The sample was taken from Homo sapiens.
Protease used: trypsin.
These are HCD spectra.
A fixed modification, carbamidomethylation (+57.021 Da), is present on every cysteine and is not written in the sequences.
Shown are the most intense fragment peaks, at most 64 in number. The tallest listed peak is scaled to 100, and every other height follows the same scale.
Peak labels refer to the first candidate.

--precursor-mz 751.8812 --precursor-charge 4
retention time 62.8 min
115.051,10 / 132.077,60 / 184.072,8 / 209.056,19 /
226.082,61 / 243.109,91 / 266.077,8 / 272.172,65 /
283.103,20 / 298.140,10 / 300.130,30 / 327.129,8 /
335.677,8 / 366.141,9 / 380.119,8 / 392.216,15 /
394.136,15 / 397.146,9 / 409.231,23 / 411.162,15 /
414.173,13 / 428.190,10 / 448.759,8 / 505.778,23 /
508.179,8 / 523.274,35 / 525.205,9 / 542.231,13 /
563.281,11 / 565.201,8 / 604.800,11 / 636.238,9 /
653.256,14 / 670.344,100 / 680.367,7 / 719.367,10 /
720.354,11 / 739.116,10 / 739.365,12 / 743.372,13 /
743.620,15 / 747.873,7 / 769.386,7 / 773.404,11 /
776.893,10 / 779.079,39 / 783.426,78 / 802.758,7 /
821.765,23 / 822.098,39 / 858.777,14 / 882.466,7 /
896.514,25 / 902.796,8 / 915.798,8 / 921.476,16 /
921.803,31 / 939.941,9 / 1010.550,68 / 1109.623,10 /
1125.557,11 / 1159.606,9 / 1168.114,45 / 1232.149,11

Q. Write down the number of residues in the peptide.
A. Number of residues: 27.

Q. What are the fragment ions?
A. y2 +PR 272.172, y3 +H 409.231, y4 +N 523.274, y5 +F 670.344, y5^2 335.677, y6 +L 783.426, y6^2 392.216, y7 +L 896.514, y7^2 448.759, y8 +N 1010.550, y8^2 505.778, y9 +V 1109.623, y20^2 1168.114, y20^3 779.079, y21^3 +A 802.758, y22^2 +G 1232.149, y22^3 821.765, y25^3 +GNQ 921.476, b2 +NQ 243.109, b3 +G 300.130, b4 +N 414.173, b5 +Q 542.231, y20-NH3^2 1159.606, b2-NH3 226.082, b3-NH3 283.103, b4-NH3 397.146, b5-NH3 525.205, b18-NH3^2 939.941, internal PAE 298.140, internal QGNQ 428.190, y22^3 iso1 822.098, y25^3 iso1 921.803

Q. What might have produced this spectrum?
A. NQGNQGAPAESREVLQDTVNLLFNHPR - very strong, 99%